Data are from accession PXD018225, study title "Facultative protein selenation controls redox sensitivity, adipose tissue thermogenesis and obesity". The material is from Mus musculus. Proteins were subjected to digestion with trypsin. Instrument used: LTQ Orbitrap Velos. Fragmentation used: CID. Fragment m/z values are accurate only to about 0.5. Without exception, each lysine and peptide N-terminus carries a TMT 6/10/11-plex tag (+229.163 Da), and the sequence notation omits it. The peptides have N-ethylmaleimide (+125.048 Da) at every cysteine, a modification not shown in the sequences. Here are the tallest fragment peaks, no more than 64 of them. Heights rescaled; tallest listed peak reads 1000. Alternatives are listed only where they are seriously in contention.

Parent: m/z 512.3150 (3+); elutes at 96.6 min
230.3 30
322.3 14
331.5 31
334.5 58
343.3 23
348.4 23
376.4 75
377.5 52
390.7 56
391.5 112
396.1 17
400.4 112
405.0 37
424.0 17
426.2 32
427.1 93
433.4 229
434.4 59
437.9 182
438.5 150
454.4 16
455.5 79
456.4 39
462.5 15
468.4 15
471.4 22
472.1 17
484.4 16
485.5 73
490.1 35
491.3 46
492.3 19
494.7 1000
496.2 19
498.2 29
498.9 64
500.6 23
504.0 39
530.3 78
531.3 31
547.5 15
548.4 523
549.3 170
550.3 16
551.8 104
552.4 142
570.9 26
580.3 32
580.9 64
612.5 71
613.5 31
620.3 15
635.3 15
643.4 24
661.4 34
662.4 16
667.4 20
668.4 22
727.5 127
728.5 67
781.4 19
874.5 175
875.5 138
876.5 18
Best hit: VALVDFLDGK
Est. probability: 0.99
Competing matches: nothing close
Calculated mass: 1533.9172 Da
Backbone bonds with an ion: 7 of 9
Protein match: Superkiller complex protein 3 (Skic3, F8VPK0)
Location: 682-691
Neutral mass: 1533.923 Da
Fragment matches: 376.4 y1, 400.4 b2, 405.0 y5++, 433.4 y2, 434.4 y2 iso1, 437.9 b6++, 494.7 b7++, 530.3 y3-H2O, 548.4 y3, 549.3 y3 iso1, 551.8 b8++, 612.5 b4, 613.5 b4 iso1, 643.4 y4-H2O, 661.4 y4, 662.4 y4 iso1, 727.5 b5, 728.5 b5 iso1, 874.5 b6